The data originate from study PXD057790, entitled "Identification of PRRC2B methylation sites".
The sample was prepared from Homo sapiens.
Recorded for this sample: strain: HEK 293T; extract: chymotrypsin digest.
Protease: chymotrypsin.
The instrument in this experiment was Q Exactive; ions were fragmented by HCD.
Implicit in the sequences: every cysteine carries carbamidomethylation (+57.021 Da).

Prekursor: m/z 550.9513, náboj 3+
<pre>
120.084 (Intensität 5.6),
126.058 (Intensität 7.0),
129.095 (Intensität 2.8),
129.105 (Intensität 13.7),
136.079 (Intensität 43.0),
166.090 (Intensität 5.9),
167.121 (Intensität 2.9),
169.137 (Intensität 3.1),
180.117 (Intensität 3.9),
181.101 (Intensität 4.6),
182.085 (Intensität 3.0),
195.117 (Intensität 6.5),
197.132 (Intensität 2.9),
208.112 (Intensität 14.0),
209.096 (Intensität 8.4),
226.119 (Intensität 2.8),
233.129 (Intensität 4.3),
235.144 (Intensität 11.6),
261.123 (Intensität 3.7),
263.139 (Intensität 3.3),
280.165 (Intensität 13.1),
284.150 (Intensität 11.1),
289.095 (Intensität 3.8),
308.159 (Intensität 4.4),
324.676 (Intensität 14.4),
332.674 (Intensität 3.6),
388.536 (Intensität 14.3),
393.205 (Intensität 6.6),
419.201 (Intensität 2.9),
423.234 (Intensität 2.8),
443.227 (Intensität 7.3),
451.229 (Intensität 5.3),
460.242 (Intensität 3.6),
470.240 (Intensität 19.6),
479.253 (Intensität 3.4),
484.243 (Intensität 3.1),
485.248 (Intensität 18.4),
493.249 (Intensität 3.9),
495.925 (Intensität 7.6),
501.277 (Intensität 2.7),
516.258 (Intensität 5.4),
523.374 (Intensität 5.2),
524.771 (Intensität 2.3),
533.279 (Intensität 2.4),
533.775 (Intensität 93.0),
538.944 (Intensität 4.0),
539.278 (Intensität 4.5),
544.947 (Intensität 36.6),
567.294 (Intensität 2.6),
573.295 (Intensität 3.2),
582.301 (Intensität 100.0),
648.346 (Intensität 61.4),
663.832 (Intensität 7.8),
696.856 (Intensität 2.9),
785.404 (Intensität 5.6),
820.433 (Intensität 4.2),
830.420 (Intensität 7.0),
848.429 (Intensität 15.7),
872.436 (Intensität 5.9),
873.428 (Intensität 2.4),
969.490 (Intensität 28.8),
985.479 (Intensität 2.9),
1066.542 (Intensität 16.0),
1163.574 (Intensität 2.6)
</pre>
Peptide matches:
- QPVYPPPSHPQRTF | 99%
Molecular formula: C77H111N21O20 | Explained intensity: 67%
Annotated peaks:
<pre>
120.084 (Intensität 5.6) [unassigned],
126.058 (Intensität 7.0) [unassigned],
129.095 (Intensität 2.8) [unassigned],
129.105 (Intensität 13.7) [unassigned],
136.079 (Intensität 43.0) [unassigned],
166.090 (Intensität 5.9) [unassigned],
167.121 (Intensität 2.9) [unassigned],
169.137 (Intensität 3.1) [unassigned],
180.117 (Intensität 3.9) [unassigned],
181.101 (Intensität 4.6) [unassigned],
182.085 (Intensität 3.0) [unassigned],
195.117 (Intensität 6.5) [unassigned],
197.132 (Intensität 2.9) [unassigned],
208.112 (Intensität 14.0) [unassigned],
209.096 (Intensität 8.4) [unassigned],
226.119 (Intensität 2.8) [b2],
233.129 (Intensität 4.3) [int YP-CO],
235.144 (Intensität 11.6) [int VY-CO],
261.123 (Intensität 3.7) [int YP],
263.139 (Intensität 3.3) [int VY],
280.165 (Intensität 13.1) [unassigned],
284.150 (Intensität 11.1) [unassigned],
289.095 (Intensität 3.8) [unassigned],
308.159 (Intensität 4.4) [b3-NH3],
324.676 (Intensität 14.4) [y5(2+)],
332.674 (Intensität 3.6) [unassigned],
388.536 (Intensität 14.3) [unassigned],
393.205 (Intensität 6.6) [y6(2+)],
419.201 (Intensität 2.9) [int PPSH],
423.234 (Intensität 2.8) [y3],
443.227 (Intensität 7.3) [unassigned],
451.229 (Intensität 5.3) [unassigned],
460.242 (Intensität 3.6) [unassigned],
470.240 (Intensität 19.6) [b4-H2O],
479.253 (Intensität 3.4) [unassigned],
484.243 (Intensität 3.1) [unassigned],
485.248 (Intensität 18.4) [y8(2+)],
493.249 (Intensität 3.9) [b9-H2O(2+)],
495.925 (Intensität 7.6) [unassigned],
501.277 (Intensität 2.7) [unassigned],
516.258 (Intensität 5.4) [int PPPSH],
523.374 (Intensität 5.2) [unassigned],
524.771 (Intensität 2.3) [y9-H2O(2+)],
533.279 (Intensität 2.4) [y4-H2O],
533.775 (Intensität 93.0) [y9(2+)],
538.944 (Intensität 4.0) [unassigned],
539.278 (Intensität 4.5) [unassigned],
544.947 (Intensität 36.6) [precursor-H2O(3+)],
567.294 (Intensität 2.6) [b5-H2O],
573.295 (Intensität 3.2) [y10-H2O(2+)],
582.301 (Intensität 100.0) [y10(2+)],
648.346 (Intensität 61.4) [y5],
663.832 (Intensität 7.8) [y11(2+)],
696.856 (Intensität 2.9) [unassigned],
785.404 (Intensität 5.6) [y6],
820.433 (Intensität 4.2) [unassigned],
830.420 (Intensität 7.0) [unassigned],
848.429 (Intensität 15.7) [b8-H2O],
872.436 (Intensität 5.9) [y7],
873.428 (Intensität 2.4) [unassigned],
969.490 (Intensität 28.8) [y8],
985.479 (Intensität 2.9) [b9-H2O],
1066.542 (Intensität 16.0) [y9],
1163.574 (Intensität 2.6) [unassigned]
</pre>